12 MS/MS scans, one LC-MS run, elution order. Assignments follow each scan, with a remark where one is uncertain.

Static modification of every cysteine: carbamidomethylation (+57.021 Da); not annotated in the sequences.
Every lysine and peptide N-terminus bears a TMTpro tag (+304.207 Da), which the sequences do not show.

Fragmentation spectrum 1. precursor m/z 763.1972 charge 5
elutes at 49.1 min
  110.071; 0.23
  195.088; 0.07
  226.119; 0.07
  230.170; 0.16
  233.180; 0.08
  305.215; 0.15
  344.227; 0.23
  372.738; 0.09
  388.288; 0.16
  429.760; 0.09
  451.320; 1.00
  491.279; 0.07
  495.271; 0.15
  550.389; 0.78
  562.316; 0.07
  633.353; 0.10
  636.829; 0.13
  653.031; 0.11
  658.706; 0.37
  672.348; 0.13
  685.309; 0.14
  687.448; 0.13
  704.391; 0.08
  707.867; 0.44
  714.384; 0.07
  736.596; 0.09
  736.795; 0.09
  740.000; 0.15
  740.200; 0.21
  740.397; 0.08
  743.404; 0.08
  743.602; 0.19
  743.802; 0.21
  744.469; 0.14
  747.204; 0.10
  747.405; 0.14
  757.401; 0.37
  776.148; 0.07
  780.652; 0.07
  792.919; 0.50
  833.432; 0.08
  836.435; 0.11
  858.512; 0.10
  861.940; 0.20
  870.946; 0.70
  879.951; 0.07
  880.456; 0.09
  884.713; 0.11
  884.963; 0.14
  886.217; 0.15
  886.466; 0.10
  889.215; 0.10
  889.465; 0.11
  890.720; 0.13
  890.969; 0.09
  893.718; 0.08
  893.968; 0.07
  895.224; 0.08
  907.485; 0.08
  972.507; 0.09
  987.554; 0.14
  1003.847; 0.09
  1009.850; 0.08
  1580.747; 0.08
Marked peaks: 110.071: H immonium, 195.088: internal GH, 305.215: tag ion, 344.227: y3^2+, 372.738: y4^2+, 429.760: y5^2+, 451.320: y1, 491.279: b2, 495.271: b7^2+, 550.389: y2, 562.316: b3, 633.353: b4, 636.829: b10^2+, 658.706: y13^3+, 672.348: b11^2+, 687.448: y3, 704.391: b5, 707.867: b12^2+, 743.602: p-H3PO4^5+, 743.802: p-H3PO4^5+ 13C, 744.469: y4, 757.401: b13^2+, 792.919: b14^2+, 833.432: b6, 836.435: b15^2+, 858.512: y5, 870.946: b16-H3PO4^2+, 972.507: b7-NH3, 987.554: y6
Putative IDs:
* GEAAAERPGEAAVASS[+79.9663]PSKANGQENGHVK (medium)
* GEAAAERPGEAAVASSPS[+79.9663]KANGQENGHVK (very low)
Same sequence; the site is what is uncertain.
Protein match: Myristoylated alanine-rich C-kinase substrate (MARCKS, P29966)

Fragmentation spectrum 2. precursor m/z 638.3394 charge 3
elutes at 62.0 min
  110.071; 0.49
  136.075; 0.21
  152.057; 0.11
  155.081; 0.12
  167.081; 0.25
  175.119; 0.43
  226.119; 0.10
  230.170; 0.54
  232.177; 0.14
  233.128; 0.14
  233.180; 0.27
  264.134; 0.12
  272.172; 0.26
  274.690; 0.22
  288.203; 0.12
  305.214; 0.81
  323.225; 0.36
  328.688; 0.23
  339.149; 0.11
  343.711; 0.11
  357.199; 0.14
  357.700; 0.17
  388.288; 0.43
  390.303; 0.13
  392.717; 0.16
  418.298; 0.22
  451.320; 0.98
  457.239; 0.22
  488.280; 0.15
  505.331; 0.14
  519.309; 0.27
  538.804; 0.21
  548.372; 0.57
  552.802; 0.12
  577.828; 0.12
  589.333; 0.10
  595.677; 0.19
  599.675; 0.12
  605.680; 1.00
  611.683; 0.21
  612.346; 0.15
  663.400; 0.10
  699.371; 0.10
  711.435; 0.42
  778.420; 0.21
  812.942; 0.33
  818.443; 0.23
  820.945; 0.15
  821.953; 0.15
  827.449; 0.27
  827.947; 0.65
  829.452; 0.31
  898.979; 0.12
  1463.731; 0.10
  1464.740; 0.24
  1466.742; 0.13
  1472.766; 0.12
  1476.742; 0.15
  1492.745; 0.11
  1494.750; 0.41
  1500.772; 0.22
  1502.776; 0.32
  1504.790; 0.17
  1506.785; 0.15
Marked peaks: 136.075: Y immonium, 305.214: tag ion, 390.303: a1, 418.298: b1, 451.320: y1, 488.280: b7-H3PO4^2+, 505.331: b2, 552.802: b8-H3PO4^2+, 577.828: y7^2+, 605.680: p-H3PO4^3+, 699.371: y10-H3PO4^2+, 711.435: y3
Putative IDs:
* LSSS[+79.9663]ASREPYK (medium)
* LSS[+79.9663]SASREPYK (very low)
Same sequence; the site is what is uncertain.
Protein match: YTH domain-containing protein 1 (YTHDC1, Q96MU7)

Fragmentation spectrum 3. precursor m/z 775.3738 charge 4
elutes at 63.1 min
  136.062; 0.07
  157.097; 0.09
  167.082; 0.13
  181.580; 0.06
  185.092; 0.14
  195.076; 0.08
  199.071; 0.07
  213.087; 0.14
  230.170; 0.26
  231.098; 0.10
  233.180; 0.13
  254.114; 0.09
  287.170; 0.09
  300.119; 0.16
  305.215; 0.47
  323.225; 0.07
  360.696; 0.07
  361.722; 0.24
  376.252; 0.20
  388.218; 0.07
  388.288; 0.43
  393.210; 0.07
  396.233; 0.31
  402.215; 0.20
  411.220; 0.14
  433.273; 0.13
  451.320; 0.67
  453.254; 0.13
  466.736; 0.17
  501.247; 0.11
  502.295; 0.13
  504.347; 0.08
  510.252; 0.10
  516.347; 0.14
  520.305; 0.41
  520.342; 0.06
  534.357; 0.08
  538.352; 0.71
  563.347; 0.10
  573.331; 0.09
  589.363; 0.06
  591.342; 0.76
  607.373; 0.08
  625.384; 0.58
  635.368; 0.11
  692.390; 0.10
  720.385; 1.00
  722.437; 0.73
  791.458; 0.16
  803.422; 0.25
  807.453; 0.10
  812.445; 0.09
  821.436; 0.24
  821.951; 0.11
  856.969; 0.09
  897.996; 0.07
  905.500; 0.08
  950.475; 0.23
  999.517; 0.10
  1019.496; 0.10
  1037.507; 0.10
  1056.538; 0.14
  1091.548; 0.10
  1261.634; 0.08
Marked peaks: 157.097: internal PS-CO, 167.082: internal PS-H2O, 185.092: internal PS, 213.087: internal ET-H2O, 231.098: internal ET, 305.215: tag ion, 361.722: y4^2+, 376.252: b1, 396.233: y5-H3PO4^2+, 433.273: b2, 451.320: y1, 453.254: y6-H3PO4^2+, 502.295: b3-H2O, 504.347: internal KA, 516.347: internal TK-H2O, 520.305: b3, 520.342: y2-H2O, 534.357: internal TK, 538.352: y2, 563.347: a4, 573.331: b4-H2O, 591.342: b4, 607.373: y3-H2O, 625.384: y3, 692.390: a5, 720.385: b5, 722.437: y4, 791.458: y5-H3PO4, 803.422: b6-H2O, 812.445: b11-H2O^2+, 821.436: b6, 856.969: b12^2+, 905.500: y6-H3PO4, 950.475: b7, 999.517: b15-H3PO4^2+, 1019.496: b8-H2O, 1037.507: b8, 1056.538: b16-H3PO4^2+
Putative IDs:
* AGSAETESATKAS[+79.9663]TDNS[+79.9663]PSSK (very low)
* AGSAETESAT[+79.9663]KASTDNS[+79.9663]PSSK (very low)
* AGSAETESATKAST[+79.9663]DNS[+79.9663]PSSK (very low)
* AGSAETES[+79.9663]ATKASTDNS[+79.9663]PSSK (very low)
Same sequence; the site is what is uncertain.
Protein match: Neuromodulin (GAP43, P17677)

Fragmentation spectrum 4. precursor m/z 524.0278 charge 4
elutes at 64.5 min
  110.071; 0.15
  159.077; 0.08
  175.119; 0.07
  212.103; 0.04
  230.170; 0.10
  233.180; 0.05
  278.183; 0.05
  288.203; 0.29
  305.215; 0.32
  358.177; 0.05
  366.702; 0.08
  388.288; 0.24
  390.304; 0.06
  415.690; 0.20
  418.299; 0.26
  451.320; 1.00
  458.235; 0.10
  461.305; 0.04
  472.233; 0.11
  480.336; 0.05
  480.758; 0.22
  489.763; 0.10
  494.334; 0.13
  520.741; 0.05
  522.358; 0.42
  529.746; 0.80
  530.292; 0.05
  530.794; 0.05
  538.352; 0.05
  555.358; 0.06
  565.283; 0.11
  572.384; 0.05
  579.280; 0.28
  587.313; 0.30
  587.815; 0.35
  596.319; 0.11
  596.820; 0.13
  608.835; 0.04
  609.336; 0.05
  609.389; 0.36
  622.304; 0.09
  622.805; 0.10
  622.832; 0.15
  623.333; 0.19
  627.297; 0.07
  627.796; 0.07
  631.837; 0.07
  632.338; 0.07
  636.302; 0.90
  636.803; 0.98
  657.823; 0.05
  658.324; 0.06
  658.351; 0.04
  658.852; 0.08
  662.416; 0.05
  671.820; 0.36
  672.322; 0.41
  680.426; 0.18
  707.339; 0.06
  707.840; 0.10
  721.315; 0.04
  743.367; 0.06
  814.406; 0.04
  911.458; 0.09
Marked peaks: 159.077: internal AS, 305.215: tag ion, 358.177: b3^2+, 366.702: b4-H3PO4^2+, 415.690: b4^2+, 451.320: y1, 472.233: b5^2+, 480.758: b6-H3PO4^2+, 520.741: b6-H2O^2+, 522.358: y2, 529.746: b6^2+, 530.292: b7-H3PO4^2+, 530.794: b7-H3PO4^2+ 13C, 579.280: b7^2+, 587.313: b8-H3PO4^2+, 587.815: b8-H3PO4^2+ 13C, 609.389: y3, 622.832: b9-H3PO4^2+, 623.333: b9-H3PO4^2+ 13C, 627.297: b8-H2O^2+, 627.796: b8-H2O^2+ 13C, 636.302: b8^2+, 636.803: b8^2+ 13C, 658.351: b10-H3PO4^2+, 662.416: y4-H2O, 671.820: b9^2+, 672.322: b9^2+ 13C, 680.426: y4, 707.339: b10^2+, 707.840: b10^2+ 13C
Putative IDs:
* S[+79.9663]RSDIDVNAAASAK (medium)
* SRS[+79.9663]DIDVNAAASAK (very low)
Same sequence; the site is what is uncertain.
Protein match: CLIP-associating protein 1 (CLASP1, Q7Z460)

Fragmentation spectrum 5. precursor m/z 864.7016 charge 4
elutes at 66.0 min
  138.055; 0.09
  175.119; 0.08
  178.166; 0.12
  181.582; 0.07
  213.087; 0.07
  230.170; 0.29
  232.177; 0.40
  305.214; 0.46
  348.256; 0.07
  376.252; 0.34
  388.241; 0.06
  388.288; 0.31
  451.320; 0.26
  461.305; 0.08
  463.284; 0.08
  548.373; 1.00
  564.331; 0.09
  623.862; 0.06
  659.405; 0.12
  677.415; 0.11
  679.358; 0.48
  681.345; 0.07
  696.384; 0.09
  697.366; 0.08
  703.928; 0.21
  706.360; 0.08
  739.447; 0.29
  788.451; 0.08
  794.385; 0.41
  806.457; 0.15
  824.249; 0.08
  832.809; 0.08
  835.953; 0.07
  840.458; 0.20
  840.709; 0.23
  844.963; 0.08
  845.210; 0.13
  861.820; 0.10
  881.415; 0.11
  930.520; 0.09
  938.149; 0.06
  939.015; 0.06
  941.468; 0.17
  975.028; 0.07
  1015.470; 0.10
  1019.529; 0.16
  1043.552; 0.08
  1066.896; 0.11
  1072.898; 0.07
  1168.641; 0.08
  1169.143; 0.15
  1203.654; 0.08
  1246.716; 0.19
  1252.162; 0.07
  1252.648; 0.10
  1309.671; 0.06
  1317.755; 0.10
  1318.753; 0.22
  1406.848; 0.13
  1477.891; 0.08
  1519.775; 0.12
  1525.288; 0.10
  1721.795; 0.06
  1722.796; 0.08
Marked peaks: 305.214: tag ion, 348.256: a1, 376.252: b1, 451.320: y1, 463.284: b2, 548.373: y2, 564.331: b3, 659.405: y3-H2O, 677.415: y3, 679.358: b4, 703.928: y7^2+, 739.447: y8^2+, 788.451: y4-H2O, 806.457: y4, 832.809: y15^3+, 1406.848: y7, 1477.891: y8
Putative IDs:
* ASTDNS[+79.9663]PSSKAEDAPAKEEPK (medium)
* ASTDNSPS[+79.9663]SKAEDAPAKEEPK (very low)
Same sequence; the site is what is uncertain.
Protein match: Neuromodulin (GAP43, P17677)

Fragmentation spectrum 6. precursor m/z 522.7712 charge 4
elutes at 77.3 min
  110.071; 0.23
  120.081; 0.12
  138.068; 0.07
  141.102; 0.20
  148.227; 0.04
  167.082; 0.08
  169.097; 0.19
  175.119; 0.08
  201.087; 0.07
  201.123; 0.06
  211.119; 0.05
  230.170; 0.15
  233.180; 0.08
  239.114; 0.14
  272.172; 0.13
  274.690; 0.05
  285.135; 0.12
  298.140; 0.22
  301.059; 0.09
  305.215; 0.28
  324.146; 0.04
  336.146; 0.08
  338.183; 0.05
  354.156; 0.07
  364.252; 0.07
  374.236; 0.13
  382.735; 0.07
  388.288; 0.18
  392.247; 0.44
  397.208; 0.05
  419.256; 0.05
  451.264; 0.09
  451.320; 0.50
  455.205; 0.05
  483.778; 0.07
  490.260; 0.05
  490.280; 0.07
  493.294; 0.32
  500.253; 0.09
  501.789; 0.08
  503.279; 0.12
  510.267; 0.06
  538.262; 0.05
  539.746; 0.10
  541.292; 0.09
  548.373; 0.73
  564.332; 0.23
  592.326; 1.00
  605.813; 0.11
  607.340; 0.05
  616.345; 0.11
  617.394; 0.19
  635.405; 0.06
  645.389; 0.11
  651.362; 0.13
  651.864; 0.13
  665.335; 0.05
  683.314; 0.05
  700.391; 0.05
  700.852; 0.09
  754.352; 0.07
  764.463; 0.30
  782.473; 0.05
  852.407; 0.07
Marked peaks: 110.071: H immonium, 120.081: F immonium, 141.102: internal AP-CO, 169.097: internal AP, 201.087: internal EA, 201.123: internal VT, 211.119: internal TH-CO, 239.114: internal TH, 274.690: y2^2+, 285.135: internal HF, 298.140: internal EAP, 305.215: tag ion, 338.183: internal VTH, 364.252: a1, 382.735: y4-H3PO4^2+, 392.247: b1, 397.208: internal PAEV, 451.264: y5-H3PO4^2+, 451.320: y1, 493.294: a2, 500.253: y5^2+, 501.789: y6-H3PO4^2+, 503.279: b2-H2O, 548.373: y2, 564.332: a3, 592.326: b3, 617.394: y3-H3PO4, 651.362: y9-H3PO4^2+, 651.864: y9-H3PO4^2+ 13C, 764.463: y4-H3PO4
Putative IDs:
* SEAPAEVTHFS[+79.9663]PK (high)
Chemical formula: C78[13C]14H145N18[15N]4O30P
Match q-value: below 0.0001
Protein match: Tetratricopeptide repeat protein 33 (TTC33, Q6PID6)
Order not fixed by the main ion series: E2-A3, P4-T8, H9-S11

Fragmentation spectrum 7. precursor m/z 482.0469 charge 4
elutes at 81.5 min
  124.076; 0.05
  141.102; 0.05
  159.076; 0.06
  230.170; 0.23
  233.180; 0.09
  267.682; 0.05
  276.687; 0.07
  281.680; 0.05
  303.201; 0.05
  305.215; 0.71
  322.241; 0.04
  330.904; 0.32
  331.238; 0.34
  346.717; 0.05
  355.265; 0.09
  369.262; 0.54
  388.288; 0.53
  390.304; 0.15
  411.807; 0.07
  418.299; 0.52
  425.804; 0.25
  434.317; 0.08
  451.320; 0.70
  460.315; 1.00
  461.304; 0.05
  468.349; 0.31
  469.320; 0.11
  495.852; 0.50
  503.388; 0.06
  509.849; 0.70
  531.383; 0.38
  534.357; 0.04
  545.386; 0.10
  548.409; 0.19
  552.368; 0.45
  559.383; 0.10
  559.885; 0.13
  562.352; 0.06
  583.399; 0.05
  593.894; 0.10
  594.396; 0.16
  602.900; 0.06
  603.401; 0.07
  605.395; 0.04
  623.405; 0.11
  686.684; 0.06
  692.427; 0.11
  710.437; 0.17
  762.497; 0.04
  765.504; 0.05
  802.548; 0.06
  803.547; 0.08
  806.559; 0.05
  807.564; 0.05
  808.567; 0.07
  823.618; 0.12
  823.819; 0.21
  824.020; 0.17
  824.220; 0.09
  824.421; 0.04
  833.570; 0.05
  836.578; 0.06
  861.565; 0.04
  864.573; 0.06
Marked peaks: 267.682: y2-H2O^2+, 276.687: y2^2+, 303.201: y3-H2O^2+, 305.215: tag ion, 346.717: y4-H2O^2+, 369.262: b1^2+, 425.804: b2^2+, 451.320: y1, 460.315: b3-H3PO4^2+, 509.849: b4-H3PO4^2+, 534.357: y2-H2O, 552.368: y2, 559.383: b5-H3PO4^2+, 559.885: b5-H3PO4^2+ 13C, 602.900: b6-H3PO4^2+, 603.401: b6-H3PO4^2+ 13C, 605.395: y3-H2O, 623.405: y3, 692.427: y4-H2O, 710.437: y4, 833.570: b2-NH3
Putative IDs:
* KIS[+79.9663]VVSATK (high)
Chemical formula: C65[13C]21H153N14[15N]6O25P
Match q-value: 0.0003
Protein match: Apoptotic chromatin condensation inducer in the nucleus (ACIN1, Q9UKV3)
Order not fixed by the main ion series: S3-V5

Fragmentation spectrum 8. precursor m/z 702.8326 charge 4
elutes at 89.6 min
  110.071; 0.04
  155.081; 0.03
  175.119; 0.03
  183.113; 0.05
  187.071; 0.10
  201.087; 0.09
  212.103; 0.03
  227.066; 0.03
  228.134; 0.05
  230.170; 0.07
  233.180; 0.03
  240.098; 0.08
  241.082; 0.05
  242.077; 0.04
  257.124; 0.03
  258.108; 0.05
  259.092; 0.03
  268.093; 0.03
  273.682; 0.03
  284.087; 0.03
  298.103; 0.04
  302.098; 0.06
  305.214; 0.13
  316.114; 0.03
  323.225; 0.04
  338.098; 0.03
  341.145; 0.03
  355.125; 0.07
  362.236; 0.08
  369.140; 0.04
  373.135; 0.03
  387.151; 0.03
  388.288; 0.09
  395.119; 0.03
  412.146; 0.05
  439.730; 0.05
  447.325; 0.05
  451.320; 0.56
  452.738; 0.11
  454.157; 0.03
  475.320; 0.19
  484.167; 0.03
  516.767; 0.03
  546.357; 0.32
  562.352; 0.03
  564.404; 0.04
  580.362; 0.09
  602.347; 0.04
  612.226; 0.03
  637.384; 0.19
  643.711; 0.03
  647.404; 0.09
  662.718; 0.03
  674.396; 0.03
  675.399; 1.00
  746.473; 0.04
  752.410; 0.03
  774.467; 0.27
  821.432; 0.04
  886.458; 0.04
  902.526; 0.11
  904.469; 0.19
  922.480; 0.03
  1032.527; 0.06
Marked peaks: 187.071: internal GE, 201.087: internal AE, 228.134: internal VQ, 240.098: internal GEA-H2O, 241.082: internal EE-H2O, 257.124: internal QQ, 258.108: internal GEA, 259.092: internal EE, 284.087: internal DGE-H2O, 298.103: internal EEG-H2O, 302.098: internal DGE, 305.214: tag ion, 316.114: internal EEG, 362.236: b1, 373.135: internal DGEA, 387.151: internal GEAE, 447.325: a2, 451.320: y1, 475.320: b2, 546.357: b3, 562.352: y2-H2O, 580.362: y2, 637.384: y3, 647.404: a4, 675.399: b4, 746.473: a5, 752.410: y4, 774.467: b5, 821.432: y5-H3PO4, 902.526: b6, 922.480: y6-H3PO4
Putative IDs:
* GLAEVQQDGEAEEGATS[+79.9663]DGEK (fairly high)
* GLAEVQQDGEAEEGAT[+79.9663]SDGEK (very low)
Same sequence; the site is what is uncertain.
Chemical formula: C100[13C]14H185N26[15N]4O49P
Protein match: A-kinase anchor protein 12 (AKAP12, Q02952)
Order not fixed by the main ion series: Q7-S17

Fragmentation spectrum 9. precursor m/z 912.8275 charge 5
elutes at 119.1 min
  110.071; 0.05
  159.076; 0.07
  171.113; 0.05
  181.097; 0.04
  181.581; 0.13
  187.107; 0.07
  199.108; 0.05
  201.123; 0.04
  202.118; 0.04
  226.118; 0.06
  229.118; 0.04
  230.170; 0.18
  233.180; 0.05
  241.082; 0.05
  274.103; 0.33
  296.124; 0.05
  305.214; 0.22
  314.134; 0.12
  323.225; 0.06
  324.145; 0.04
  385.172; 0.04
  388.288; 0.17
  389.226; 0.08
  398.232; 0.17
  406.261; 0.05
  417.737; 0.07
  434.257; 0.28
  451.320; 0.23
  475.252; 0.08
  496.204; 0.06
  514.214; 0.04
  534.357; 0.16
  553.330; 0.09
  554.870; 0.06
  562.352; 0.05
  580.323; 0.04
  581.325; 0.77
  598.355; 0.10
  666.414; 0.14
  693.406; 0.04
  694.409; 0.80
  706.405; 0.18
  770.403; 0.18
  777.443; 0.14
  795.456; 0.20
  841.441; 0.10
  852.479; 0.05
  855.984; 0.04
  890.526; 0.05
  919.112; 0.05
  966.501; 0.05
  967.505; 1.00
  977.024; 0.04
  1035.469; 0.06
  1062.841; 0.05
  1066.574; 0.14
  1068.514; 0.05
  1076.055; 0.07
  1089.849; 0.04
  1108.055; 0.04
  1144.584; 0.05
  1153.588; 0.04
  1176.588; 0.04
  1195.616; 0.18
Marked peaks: 110.071: H immonium, 159.076: internal TG, 171.113: internal PT-CO, 181.097: internal PT-H2O, 199.108: internal PT, 201.123: internal VE-CO, 229.118: internal VE, 274.103: internal TGD, 296.124: internal PTD-H2O, 305.214: tag ion, 314.134: internal PTD, 324.145: internal WH, 385.172: internal PTDA, 406.261: a1, 434.257: b1, 451.320: y1, 514.214: internal PTDAE, 534.357: y2-CH4SO, 553.330: a2, 562.352: internal EK, 581.325: b2, 598.355: y2, 666.414: a3, 694.409: b3, 706.405: y4-CH4SO, 770.403: y4, 777.443: b4-H2O, 795.456: b4, 841.441: y5, 852.479: b5, 890.526: y6-CH4SO, 967.505: b6, 1066.574: b7, 1108.055: y14-H3PO4^2+, 1176.588: y15-H3PO4^2+, 1195.616: b8
Putative IDs:
* EFITGDVEPTDAESEWHS[+79.9663]ENEEEEKLAGDM[+15.9949]K (fairly high)
Chemical formula: C174[13C]21H299N40[15N]6O74PS
Protein match: Nucleosome assembly protein 1-like 4 (NAP1L4, Q99733)
Order not fixed by the main ion series: P9-L26, G28-D29

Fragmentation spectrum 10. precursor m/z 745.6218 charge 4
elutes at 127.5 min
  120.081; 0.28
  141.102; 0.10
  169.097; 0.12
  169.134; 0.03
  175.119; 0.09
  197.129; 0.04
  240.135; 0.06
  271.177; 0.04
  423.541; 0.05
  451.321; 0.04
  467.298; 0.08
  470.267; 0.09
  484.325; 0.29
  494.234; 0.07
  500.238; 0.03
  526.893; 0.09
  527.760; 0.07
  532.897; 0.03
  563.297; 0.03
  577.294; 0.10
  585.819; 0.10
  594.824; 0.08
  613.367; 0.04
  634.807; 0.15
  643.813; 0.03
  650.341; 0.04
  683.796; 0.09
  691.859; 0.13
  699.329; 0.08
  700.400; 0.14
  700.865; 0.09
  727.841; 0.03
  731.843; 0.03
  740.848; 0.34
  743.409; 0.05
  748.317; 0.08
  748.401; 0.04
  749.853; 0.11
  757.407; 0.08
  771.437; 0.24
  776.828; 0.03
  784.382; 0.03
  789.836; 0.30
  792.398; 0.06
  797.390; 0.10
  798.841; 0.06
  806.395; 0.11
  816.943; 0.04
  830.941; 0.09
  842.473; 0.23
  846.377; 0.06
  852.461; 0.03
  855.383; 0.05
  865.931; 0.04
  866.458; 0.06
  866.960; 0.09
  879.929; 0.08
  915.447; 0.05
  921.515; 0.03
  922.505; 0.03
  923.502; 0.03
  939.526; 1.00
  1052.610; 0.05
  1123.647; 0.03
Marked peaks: 120.081: F immonium, 141.102: internal PA-CO, 169.097: internal PA, 169.134: internal PV-CO, 175.119: y1, 197.129: internal PV, 240.135: internal PAA, 271.177: y2-NH3, 467.298: y4-NH3, 470.267: y9^2+, 484.325: y4, 527.760: b7-H3PO4^2+, 532.897: b11^3+, 577.294: b8-H3PO4^2+, 613.367: y5, 634.807: b9-H3PO4^2+, 683.796: b9^2+, 699.329: b10-H3PO4^2+, 700.400: y6, 748.317: b10^2+, 749.853: b11-H3PO4^2+, 771.437: y7, 789.836: b11-H2O^2+, 798.841: b11^2+, 806.395: b12-H3PO4^2+, 842.473: y8, 846.377: b12-H2O^2+, 855.383: b12^2+, 879.929: b13-H3PO4^2+, 915.447: b14-H3PO4^2+, 921.515: y9-H2O, 922.505: y9-NH3, 923.502: y9-NH3 13C, 939.526: y9, 1052.610: y10, 1123.647: y11
Putative IDs:
* RRGS[+79.9663]S[+79.9663]GSVDETLFALPAASEPVIR (very low)
* RRGSS[+79.9663]GS[+79.9663]VDETLFALPAASEPVIR (very low)
* RRGS[+79.9663]SGS[+79.9663]VDETLFALPAASEPVIR (very low)
Same sequence; the site is what is uncertain.
Protein match: Reticulon-4 (RTN4, Q9NQC3)

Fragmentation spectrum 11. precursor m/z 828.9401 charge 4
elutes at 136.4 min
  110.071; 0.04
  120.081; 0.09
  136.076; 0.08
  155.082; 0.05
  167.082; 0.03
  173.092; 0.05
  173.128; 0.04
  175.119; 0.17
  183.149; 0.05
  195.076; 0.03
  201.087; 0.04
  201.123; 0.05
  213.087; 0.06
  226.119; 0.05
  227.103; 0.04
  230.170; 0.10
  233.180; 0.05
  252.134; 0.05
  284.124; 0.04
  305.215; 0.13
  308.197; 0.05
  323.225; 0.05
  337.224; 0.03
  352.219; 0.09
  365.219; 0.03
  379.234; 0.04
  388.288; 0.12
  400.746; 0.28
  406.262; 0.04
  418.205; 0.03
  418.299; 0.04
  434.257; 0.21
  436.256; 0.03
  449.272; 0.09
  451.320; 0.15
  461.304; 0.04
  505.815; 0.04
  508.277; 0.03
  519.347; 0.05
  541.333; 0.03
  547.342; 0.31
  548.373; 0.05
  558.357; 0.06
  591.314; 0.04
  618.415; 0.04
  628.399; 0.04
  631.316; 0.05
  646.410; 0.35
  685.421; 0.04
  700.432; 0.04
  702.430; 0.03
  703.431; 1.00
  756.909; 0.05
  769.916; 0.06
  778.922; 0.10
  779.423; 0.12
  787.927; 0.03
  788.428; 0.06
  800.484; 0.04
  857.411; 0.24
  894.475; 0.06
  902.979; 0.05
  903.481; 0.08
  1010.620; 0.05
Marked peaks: 120.081: F immonium, 155.082: internal GP, 173.092: internal AE-CO, 173.128: internal TV-CO, 175.119: y1, 201.087: internal AE, 201.123: internal TV, 227.103: internal PE, 252.134: internal GPP, 305.215: tag ion, 308.197: internal PPL, 365.219: internal GPPL, 379.234: internal PPLA, 406.262: a1, 418.205: y3, 434.257: b1, 508.277: internal PPLAE, 519.347: a2, 547.342: b2, 618.415: a3, 628.399: b3-H2O, 631.316: y5, 646.410: b3, 685.421: b4-H2O, 703.431: b4, 778.922: y11-H3PO4^2+, 779.423: y11-H3PO4^2+ 13C, 800.484: b5, 857.411: y7, 902.979: y13-H3PO4^2+, 903.481: y13-H3PO4^2+ 13C, 1010.620: b7
Putative IDs:
* ELVGPPLAETVFTPKTS[+79.9663]PENVQDR (low)
* ELVGPPLAETVFT[+79.9663]PKTSPENVQDR (very low)
* ELVGPPLAETVFTPKT[+79.9663]SPENVQDR (very low)
Same sequence; the site is what is uncertain.
Protein match: E3 SUMO-protein ligase RanBP2 (RANBP2, P49792)

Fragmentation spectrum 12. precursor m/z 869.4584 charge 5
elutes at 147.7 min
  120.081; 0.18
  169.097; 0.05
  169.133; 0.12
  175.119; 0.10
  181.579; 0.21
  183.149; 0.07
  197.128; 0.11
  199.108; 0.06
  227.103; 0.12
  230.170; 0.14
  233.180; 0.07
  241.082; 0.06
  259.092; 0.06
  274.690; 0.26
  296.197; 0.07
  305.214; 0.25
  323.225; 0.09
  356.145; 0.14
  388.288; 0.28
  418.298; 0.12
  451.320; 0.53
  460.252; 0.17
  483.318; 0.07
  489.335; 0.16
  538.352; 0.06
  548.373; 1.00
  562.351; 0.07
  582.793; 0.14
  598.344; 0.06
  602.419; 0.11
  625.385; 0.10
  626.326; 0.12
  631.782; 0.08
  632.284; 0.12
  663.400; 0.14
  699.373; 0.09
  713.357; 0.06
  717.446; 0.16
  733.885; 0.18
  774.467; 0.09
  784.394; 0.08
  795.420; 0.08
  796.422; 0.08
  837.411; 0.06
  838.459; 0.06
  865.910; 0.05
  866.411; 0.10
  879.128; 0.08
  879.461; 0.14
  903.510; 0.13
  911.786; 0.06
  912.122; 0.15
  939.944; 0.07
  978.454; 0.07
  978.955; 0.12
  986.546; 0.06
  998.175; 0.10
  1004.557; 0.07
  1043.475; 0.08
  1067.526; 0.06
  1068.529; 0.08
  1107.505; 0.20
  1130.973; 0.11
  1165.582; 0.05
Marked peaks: 120.081: F immonium, 274.690: y2^2+, 296.197: internal PVV, 305.214: tag ion, 356.145: internal PEE, 451.320: y1, 483.318: b3^2+, 548.373: y2, 598.344: b5^2+, 663.400: y3, 699.373: b7^2+, 733.885: b8-H3PO4^2+, 838.459: internal FEEK, 865.910: b10-H2O^2+, 866.411: b10-H2O^2+ 13C, 911.786: b15^3+, 912.122: b15^3+ 13C, 939.944: b11-NH3^2+
Putative IDs:
* KLDDDSDS[+79.9663]PSFFEEKPEEPVVLALDPK (fairly high)
Chemical formula: C168[13C]28H309N34[15N]8O64P
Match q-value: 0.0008
Protein match: Activity-dependent neuroprotector homeobox protein (ADNP, Q9H2P0)
Order not fixed by the main ion series: K1-D3, S6-D7, S8-K15, P16-L24

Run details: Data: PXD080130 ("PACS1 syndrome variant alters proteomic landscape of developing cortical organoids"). Taxonomy: Homo sapiens. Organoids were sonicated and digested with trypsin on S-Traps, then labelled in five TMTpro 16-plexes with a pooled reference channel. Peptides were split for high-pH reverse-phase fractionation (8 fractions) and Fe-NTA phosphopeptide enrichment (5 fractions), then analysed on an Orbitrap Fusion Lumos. Conditions of this sample: material: cortical organoids. Protease: trypsin. MS instrument: Orbitrap Fusion Lumos | fragmentation: HCD.